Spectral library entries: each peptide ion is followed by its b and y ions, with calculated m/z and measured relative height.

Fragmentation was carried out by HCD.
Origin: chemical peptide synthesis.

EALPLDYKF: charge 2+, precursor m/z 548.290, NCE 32
(166.086 16) [y1]  (201.087 78) [b2]  (294.181 27) [y2]
(314.171 4) [b3]  (391.708 85) [y6++]  (448.250 5) [y7++]
(457.245 25) [y3]  (572.271 25) [y4]  (685.356 23) [y5]
(782.408 100) [y6]  (895.492 10) [y7]

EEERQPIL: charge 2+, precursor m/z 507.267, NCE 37
(132.102 26) [y1]  (245.186 4) [y2]  (259.092 4) [b2]
(336.651 9) [b5++]  (342.239 4) [y3]  (385.177 6) [b6++]
(544.236 48) [b4]  (626.398 7) [y5]  (672.295 100) [b5]
(755.441 16) [y6]  (882.432 10) [b7]  (884.484 4) [y7]

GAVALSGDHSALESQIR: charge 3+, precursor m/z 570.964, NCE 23
(129.066 2) [b2]  (175.119 1) [y1]  (228.134 19) [b3]
(288.203 1) [y2]  (299.171 15) [b4]  (373.214 2) [y6++]
(412.255 8) [b5]  (483.736 1) [b11++]  (499.287 4) [b6]
(503.294 5) [y4]  (520.778 2) [y9++]  (578.291 2) [y10++]
(604.799 1) [b13++]  (606.802 20) [y11++]  (632.336 6) [y5]
(650.318 69) [y12++]  (706.860 73) [y13++]  (742.379 100) [y14++]
(745.420 4) [y6]  (791.913 17) [y15++]  (903.489 1) [y8]
(966.464 3) [b11]

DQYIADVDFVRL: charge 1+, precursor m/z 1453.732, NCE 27
(288.203 2) [y2]  (387.271 4) [y3]  (407.156 4) [b3]
(520.240 5) [b4]  (534.340 75) [y4]  (649.367 5) [y5]
(748.435 88) [y6]  (805.373 3) [b7]  (863.462 6) [y7]
(1210.647 3) [y10]  (1322.638 15) [b11]  (1338.705 100) [y11]

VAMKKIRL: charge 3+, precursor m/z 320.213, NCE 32
(132.102 4) [y1]  (171.113 2) [b2]  (265.195 1) [y4++]
(288.203 21) [y2]  (329.242 18) [y5++]  (394.762 13) [y6++]
(401.287 36) [y3]  (430.281 12) [y7++]  (529.382 100) [y4]
(657.477 71) [y5]  (788.518 7) [y6]

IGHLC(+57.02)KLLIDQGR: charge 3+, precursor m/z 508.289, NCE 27
(232.140 6) [y2]  (294.659 6) [y5++]  (308.172 26) [b3]
(351.201 6) [y6++]  (355.194 15) [b6++]  (360.199 41) [y3]
(411.736 44) [b7++]  (421.256 12) [b4]  (468.278 47) [b8++]
(471.790 6) [y8++]  (475.226 82) [y4]  (524.820 12) [b9++]
(551.805 21) [y9++]  (581.286 12) [b5]  (582.334 9) [b10++]
(588.310 100) [y5]  (608.348 35) [y10++]  (676.877 12) [y11++]
(701.394 59) [y6]  (705.388 29) [y12++]  (709.381 18) [b6]
(814.478 15) [y7]  (822.465 18) [b7]  (935.549 9) [b8]

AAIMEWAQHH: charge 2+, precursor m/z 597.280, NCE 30
(143.081 19) [b2]  (156.077 25) [y1]  (256.166 78) [b3]
(293.136 36) [y2]  (339.659 7) [y5++]  (387.206 10) [b4]
(421.194 11) [y3]  (469.701 45) [y7++]  (492.231 35) [y4]
(516.249 7) [b5]  (561.761 11) [y9++]  (678.311 67) [y5]
(807.353 73) [y6]  (938.394 100) [y7]  (1051.478 14) [y8]

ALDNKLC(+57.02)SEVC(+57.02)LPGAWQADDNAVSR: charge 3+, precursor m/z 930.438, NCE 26
(175.119 3) [y1]  (185.128 3) [b2]  (262.151 9) [y2]
(361.219 4) [y3]  (414.198 2) [b4]  (432.257 3) [y4]
(488.228 2) [y9++]  (516.245 6) [b9++]  (542.293 3) [b5]
(546.299 12) [y5]  (565.779 6) [b10++]  (581.268 4) [y10++]
(645.794 8) [b11++]  (655.377 7) [b6]  (661.326 11) [y6]
(693.823 100) [y13++]  (702.336 4) [b12++]  (750.365 13) [y14++]
(750.863 6) [b13++]  (776.353 19) [y7]  (779.374 2) [b14++]
(814.892 2) [b15++]  (815.408 9) [b7]  (847.390 39) [y8]
(902.440 4) [b8]  (907.932 2) [b16++]  (971.961 1) [b17++]
(975.449 31) [y9]  (1031.483 11) [b9]  (1130.551 17) [b10]
(1161.528 32) [y10]  (1232.565 6) [y11]  (1245.579 1) [y22++]
(1289.587 10) [y12]  (1290.582 17) [b11]  (1386.640 88) [y13]
(1403.666 29) [b12]  (1499.724 3) [y14]  (1500.719 4) [b13]
(1628.777 4) [b15]  (1659.754 3) [y15]

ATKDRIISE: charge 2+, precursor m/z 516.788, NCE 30
(148.060 35) [y1]  (173.092 30) [b2]  (235.092 100) [y2]
(286.661 6) [b5++]  (343.203 22) [b6++]  (348.177 7) [y3]
(399.745 42) [b7++]  (416.214 8) [b4]  (430.745 89) [y7++]
(443.261 28) [b8++]  (481.269 69) [y8++]  (572.315 8) [b5]
(617.362 17) [y5]  (685.399 29) [b6]  (732.389 70) [y6]
(798.483 67) [b7]  (860.484 71) [y7]  (885.515 9) [b8]
(961.531 6) [y8]

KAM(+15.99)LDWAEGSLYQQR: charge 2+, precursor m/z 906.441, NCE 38
(175.119 41) [y1]  (200.139 16) [b2]  (303.178 17) [y2]
(347.175 11) [b3]  (431.236 12) [y3]  (460.259 9) [b4]
(575.286 14) [b5]  (594.299 23) [y4]  (707.383 16) [y5]
(761.365 4) [b6]  (794.416 18) [y6]  (832.402 4) [b7]
(851.437 92) [y7]  (980.480 62) [y8]  (1051.517 100) [y9]
(1237.596 98) [y10]  (1352.623 61) [y11]  (1465.707 27) [y12]

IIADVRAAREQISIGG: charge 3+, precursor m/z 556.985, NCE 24
(133.061 18) [y2]  (227.175 12) [b2]  (246.145 3) [y3]
(612.346 1) [b11++]  (628.857 18) [y12++]  (668.888 7) [b12++]
(686.371 4) [y13++]  (712.404 36) [b13++]  (721.889 100) [y14++]
(768.946 47) [b14++]  (778.431 23) [y15++]  (797.457 7) [b15++]

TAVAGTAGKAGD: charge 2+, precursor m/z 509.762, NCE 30
(134.045 13) [y1]  (173.092 100) [b2]  (272.160 74) [b3]
(343.198 12) [b4]  (390.198 9) [y4]  (400.219 13) [b5]
(447.220 25) [y5]  (501.267 11) [b6]  (518.257 12) [y6]
(619.305 18) [y7]  (676.326 85) [y8]  (747.363 100) [y9]
(846.432 35) [y10]

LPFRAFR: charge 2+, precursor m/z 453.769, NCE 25
(175.119 100) [y1]  (211.144 5) [b2]  (322.187 2) [y2]
(348.701 5) [y5++]  (393.224 7) [y3]  (397.227 40) [y6++]
(514.314 5) [b4]  (549.326 2) [y4]  (585.351 2) [b5]
(696.394 3) [y5]  (732.419 22) [b6]  (793.447 2) [y6]

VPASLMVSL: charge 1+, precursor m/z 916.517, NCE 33
(197.128 28) [b2]  (219.134 16) [y2]  (268.166 23) [b3]
(355.198 34) [b4]  (468.282 56) [b5]  (599.322 100) [b6]
(698.391 12) [b7]